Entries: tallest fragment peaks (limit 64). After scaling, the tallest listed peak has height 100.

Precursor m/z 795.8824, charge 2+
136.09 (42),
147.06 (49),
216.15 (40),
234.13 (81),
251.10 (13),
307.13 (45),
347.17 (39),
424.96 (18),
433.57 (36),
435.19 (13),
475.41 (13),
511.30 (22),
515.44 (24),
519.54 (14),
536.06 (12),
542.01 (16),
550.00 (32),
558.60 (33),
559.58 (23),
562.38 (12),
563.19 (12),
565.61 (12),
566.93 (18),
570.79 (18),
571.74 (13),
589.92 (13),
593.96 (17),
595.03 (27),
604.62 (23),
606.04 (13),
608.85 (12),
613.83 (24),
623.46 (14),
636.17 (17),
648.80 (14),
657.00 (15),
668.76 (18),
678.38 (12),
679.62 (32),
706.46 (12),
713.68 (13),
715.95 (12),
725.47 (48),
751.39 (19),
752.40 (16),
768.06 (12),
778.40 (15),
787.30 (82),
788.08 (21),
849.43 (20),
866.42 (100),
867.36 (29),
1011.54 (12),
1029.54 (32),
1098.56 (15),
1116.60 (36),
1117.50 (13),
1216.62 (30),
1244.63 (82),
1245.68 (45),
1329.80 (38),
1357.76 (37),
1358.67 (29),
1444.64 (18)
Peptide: RFMTSQDYSQLSK
ID confidence: secure
Modifications: none
Formula: C68H107N19O23S
Cleavages seen: 9 of 12
Protein: Large ribosomal subunit protein uL2 (rplB, B8I7Y2)
Protein's organism: Ruminiclostridium cellulolyticum
Observed mass: 1589.750 Da
Residues whose order the peaks leave open: R1-M3, T4-S5
Assigned peaks:
  136.09 imm Y
  147.06 y1
  234.13 y2
  347.17 y3
  435.19 b3
  475.41 y4
  515.44 b8(2+)
  562.38 y5
  623.46 b5
  679.62 b11(2+)
  725.47 y6
  751.39 b6
  787.30 prec-H2O(2+)
  849.43 b7-NH3
  866.42 b7
  867.36 b7+i
  1011.54 b8-H2O
  1029.54 b8
  1098.56 b9-H2O
  1116.60 b9
  1117.50 b9+i
  1244.63 b10
  1245.68 b10+i
  1357.76 b11
  1358.67 b11+i
  1444.64 b12

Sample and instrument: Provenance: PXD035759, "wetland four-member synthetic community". The sample: organism: Ruminiclostridium cellulolyticum + Desulfovibrio vulgaris + Methanospirillum hungatei + Methanosaeta concilii; strain: H10 + Hildenborough + JF-1 + GP6; material: cells (quad-culture cell pellet); medium: modified VM medium with 10 g/L cellulose. Digestion: trypsin. Instrument and fragmentation method: LTQ Orbitrap Elite, HCD. The fragment scans are low resolution (about ±0.5 m/z).